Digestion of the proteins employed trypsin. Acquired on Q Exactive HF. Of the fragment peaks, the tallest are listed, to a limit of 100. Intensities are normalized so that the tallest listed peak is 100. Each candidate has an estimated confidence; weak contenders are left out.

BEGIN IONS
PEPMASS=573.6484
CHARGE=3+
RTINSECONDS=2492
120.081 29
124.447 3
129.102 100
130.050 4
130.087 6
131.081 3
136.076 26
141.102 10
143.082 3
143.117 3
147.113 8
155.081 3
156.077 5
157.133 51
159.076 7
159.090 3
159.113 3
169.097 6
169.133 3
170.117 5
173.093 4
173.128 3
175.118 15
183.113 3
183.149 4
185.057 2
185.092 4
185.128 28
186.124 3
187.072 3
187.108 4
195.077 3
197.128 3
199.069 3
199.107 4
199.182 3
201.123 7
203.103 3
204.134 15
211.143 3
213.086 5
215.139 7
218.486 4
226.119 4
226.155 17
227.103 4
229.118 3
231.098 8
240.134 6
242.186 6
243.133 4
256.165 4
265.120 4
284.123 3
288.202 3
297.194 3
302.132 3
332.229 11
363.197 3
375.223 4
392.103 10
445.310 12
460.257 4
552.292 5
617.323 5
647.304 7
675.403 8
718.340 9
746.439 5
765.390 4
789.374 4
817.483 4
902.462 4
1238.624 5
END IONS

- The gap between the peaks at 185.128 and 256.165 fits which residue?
  A residue mass of 71.037, that of alanine (A), matches the observed gap of 71.037.

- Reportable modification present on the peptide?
  The answer is no.

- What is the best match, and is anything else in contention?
  ALAPKYEEAATELKGK
Chance of being right: 99%
Also possible: none

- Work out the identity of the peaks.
  129.102 (y1-H2O+); 157.133 (a2+); 185.128 (b2+); 136.076 (imm. Y); 204.134 (y2+); 445.310 (y4+); 332.229 (y3+); 718.340 (int PKYEEA); 147.113 (y1+); 675.403 (y6+); 647.304 (int PKYEE); 130.087 (y1-NH3+); 1238.624 (y11+); 746.439 (y7+); 817.483 (y8+); 902.462 (b8+); 256.165 (b3+); 460.257 (int APKY); 187.108 (y2-NH3+); 284.123 (int ATE-H2O); 302.132 (int ATE); 297.194 (int APK); 186.124 (y2-H2O+)

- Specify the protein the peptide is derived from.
  Protein disulfide-isomerase (Aud_000729, A0A8E0QGQ2, Aspergillus udagawae), residues 63 to 78 (shared; other genes: 6).